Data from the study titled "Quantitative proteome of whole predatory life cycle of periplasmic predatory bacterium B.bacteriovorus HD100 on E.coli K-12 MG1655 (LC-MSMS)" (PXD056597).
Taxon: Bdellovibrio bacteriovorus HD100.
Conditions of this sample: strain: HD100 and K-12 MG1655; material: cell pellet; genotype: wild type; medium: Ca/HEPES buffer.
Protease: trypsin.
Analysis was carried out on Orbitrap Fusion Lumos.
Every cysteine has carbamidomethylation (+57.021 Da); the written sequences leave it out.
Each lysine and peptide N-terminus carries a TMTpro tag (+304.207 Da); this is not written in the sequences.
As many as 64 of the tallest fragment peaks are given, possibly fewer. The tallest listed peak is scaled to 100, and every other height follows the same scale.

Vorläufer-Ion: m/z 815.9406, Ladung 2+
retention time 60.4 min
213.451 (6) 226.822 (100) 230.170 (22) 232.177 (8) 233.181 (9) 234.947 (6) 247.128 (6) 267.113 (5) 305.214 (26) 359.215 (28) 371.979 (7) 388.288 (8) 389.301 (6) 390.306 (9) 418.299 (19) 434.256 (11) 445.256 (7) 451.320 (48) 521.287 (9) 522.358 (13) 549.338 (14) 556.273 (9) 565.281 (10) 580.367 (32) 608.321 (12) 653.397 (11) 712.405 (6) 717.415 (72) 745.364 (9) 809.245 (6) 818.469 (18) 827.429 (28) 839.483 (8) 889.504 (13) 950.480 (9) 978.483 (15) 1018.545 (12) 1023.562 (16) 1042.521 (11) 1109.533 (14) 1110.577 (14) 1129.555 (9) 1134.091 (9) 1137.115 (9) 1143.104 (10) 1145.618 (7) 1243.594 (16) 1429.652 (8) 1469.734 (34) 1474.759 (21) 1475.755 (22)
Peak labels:
| m/z | ion |
|---|---|
| 451.32 | y1 |
| 522.36 | y2 |
| 653.40 | y3 |
| 839.48 | y4 |
| 1023.56 | y6 |
| 521.29 | b2 |
| 608.32 | b3 |
| 978.48 | b6 |
| 1109.53 | b7 |
| 305.21 | intact tag |
Peptide candidates:
- SESPSWMAK [secure, 99%]
Intensity explained: 20%; Bond coverage: 6 of 8; From protein: Ribosome maturation factor RimP (rimP, Q6MMS8); Location: 2-10; Residues the ladder does not order: S1-E2, P4-S5
Another precursor seems to contribute: IMYDTNSNWEATHEK (3+, m/z 816.41): b2 549.34, y2 580.37, b3 712.41, y4 818.47, b4 827.43, y5 889.50, y6 1018.55, b6 1042.52, b7 1129.56, b8 1243.59